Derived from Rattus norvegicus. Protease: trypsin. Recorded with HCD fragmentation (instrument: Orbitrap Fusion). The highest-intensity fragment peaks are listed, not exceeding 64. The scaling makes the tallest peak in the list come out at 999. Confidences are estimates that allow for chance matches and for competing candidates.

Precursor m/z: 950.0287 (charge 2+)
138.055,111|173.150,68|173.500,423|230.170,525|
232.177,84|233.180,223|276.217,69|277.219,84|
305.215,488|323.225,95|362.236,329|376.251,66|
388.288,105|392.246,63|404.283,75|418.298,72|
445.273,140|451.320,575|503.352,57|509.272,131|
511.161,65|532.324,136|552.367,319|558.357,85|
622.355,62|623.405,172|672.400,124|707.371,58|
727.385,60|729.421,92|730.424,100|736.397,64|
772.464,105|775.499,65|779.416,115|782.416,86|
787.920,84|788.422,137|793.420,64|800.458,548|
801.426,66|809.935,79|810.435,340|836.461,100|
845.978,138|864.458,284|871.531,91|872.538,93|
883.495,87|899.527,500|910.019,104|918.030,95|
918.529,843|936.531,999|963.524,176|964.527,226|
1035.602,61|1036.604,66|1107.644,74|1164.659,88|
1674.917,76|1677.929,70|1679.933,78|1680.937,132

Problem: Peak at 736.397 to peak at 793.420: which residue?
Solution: Between the peaks lies a gap of 57.023, matching glycine (G), for which the residue mass is 57.021.

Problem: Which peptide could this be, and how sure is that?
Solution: (tmtpro)-GM(ox)LNGAVPSEATK(tmtpro) (near certain, 99%)

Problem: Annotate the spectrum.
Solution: y1 (451.32); y2 (552.37); y3 (623.41); y6 (936.53); y7 (1035.60); b1 (362.24); b2 (509.27); b3 (622.36); b4 (736.40); b5 (793.42); b6 (864.46); b7 (963.52); y6-H2O (918.53); b2-CH4SO (445.27); b3-CH4SO (558.36); b4-CH4SO (672.40); b5-CH4SO (729.42); b6-CH4SO (800.46); b7-CH4SO (899.53); a6 (836.46); precursor-CH4SO 2+ (918.03); intact tag (305.22); y7 isotope (1036.60)

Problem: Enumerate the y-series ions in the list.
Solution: y1, y2, y3, y6 and y7.

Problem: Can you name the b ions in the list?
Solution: b1, b2, b3, b4, b5, b6 and b7.

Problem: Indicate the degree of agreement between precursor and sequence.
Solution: Theoretical m/z = 950.0287, thus error = 0.0 ppm.